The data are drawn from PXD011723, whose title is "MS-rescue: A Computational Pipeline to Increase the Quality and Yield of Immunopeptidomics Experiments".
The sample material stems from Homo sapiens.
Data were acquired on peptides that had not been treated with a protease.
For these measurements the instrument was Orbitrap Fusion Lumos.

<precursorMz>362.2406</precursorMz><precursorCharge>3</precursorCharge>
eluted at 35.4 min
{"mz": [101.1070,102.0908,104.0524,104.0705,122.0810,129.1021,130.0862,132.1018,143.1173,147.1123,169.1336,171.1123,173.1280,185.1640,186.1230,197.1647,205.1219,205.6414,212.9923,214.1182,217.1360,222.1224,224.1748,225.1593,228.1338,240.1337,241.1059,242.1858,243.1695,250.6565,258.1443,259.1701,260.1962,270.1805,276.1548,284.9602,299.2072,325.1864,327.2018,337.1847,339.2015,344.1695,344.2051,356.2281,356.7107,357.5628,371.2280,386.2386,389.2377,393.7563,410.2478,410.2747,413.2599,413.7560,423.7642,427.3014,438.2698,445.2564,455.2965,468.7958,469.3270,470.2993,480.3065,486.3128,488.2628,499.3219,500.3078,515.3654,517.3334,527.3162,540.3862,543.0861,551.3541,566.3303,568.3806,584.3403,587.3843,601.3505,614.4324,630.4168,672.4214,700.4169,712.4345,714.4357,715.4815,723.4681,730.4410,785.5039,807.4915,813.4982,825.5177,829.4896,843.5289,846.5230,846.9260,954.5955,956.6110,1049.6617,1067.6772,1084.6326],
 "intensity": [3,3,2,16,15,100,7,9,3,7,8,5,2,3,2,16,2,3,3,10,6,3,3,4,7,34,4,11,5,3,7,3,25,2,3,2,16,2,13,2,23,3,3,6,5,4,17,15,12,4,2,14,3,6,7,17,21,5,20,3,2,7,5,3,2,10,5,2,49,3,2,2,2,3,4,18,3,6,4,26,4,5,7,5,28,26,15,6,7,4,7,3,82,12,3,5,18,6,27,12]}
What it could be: {"KLGGVIKEKL": "confident, 99%"}
Error: -1.5 ppm
Matched intensity: 52%
Bonds covered: 9 of 9
Protein: Nucleolar protein 58 (NOP58, Q9Y2X3)
Protein positions: 93-102
Order taken from the database: none
Fragment annotation:
y1: 132.1018
y2: 260.1962
y3: 389.2377
y4: 517.3334
y4^2+: 259.1701
y5: 630.4168
y7^2+: 393.7563
y8: 843.5289
y9: 956.6110
b2: 242.1858
b3: 299.2072
b4: 356.2281
b5: 455.2965
b6: 568.3806
b8: 825.5177
b8^2+: 413.2599
y2-17: 243.1695
y3-18: 371.2280
y4-18: 499.3219
y4-17: 500.3078
y4-17^2+: 250.6565
y8-17^2+: 413.7560
y9-17^2+: 470.2993
b2-18: 224.1748
b2-17: 225.1593
b4-17: 339.2015
b5-17: 438.2698
b6-17: 551.3541
b9-17^2+: 468.7958
a1: 101.1070
a5: 427.3014
a6: 540.3862
int. LG-28: 143.1173
int. LG: 171.1123
int. GGV: 214.1182
int. LGG: 228.1338
int. KE-18: 240.1337
int. KE: 258.1443
int. GVI: 270.1805
int. LGGV: 327.2018
int. KEK: 386.2386
Likely co-fragmented peptide: KLMTVRIVK, 3+, precursor 363.24. Ions: y1 147.1123, y4 515.3654, y5 614.4324, y6 715.4815, y7 846.5230